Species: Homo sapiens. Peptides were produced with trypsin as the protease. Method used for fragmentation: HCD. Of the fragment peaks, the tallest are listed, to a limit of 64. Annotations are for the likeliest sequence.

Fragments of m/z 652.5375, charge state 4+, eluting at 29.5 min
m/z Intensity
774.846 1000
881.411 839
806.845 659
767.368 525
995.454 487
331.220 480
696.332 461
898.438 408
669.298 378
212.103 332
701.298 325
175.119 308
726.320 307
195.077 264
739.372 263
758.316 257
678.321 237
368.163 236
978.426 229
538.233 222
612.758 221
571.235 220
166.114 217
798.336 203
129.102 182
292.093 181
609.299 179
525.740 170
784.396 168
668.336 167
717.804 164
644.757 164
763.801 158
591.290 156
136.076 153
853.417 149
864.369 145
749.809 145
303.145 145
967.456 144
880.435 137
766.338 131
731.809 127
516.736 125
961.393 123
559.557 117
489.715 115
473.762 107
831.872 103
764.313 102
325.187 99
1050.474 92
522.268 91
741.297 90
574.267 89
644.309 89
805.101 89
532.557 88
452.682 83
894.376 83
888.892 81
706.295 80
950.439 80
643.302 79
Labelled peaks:
175.119 y1
331.220 y2
166.114 y2^2
368.163 y5^2
571.235 y8^2
644.757 y9^2
701.298 y10^2
758.316 y11^2
806.845 y12^2
538.233 y12^3
522.268 b4
609.299 b5
696.332 b6
767.368 b7
881.411 b8
995.454 b9
612.758 y9-CH4SO^2
669.298 y10-CH4SO^2
726.320 y11-CH4SO^2
749.809 y11-NH3^2
774.846 y12-CH4SO^2
798.336 y12-NH3^2
303.145 b2-NH3
591.290 b5-H2O
678.321 b6-H2O
978.426 b9-NH3
668.336 a6
739.372 a7
853.417 a8
967.456 a9
212.103 internal-NP
325.187 internal-PNL
136.076 imm Y
Peptide matches:
1. YRTTSSANNPNLM[Oxidation]YQDEC[Carbamidomethyl]DRR (very high, 99%)
PTMs: oxidation on M13 and carbamidomethylation on C18
Formula: C104H163N35O40S2
Precursor mass error: -1.1 ppm
Protein: Probable ATP-dependent RNA helicase DDX17 (DDX17, Q92841)
Neutral mass: 2606.121 Da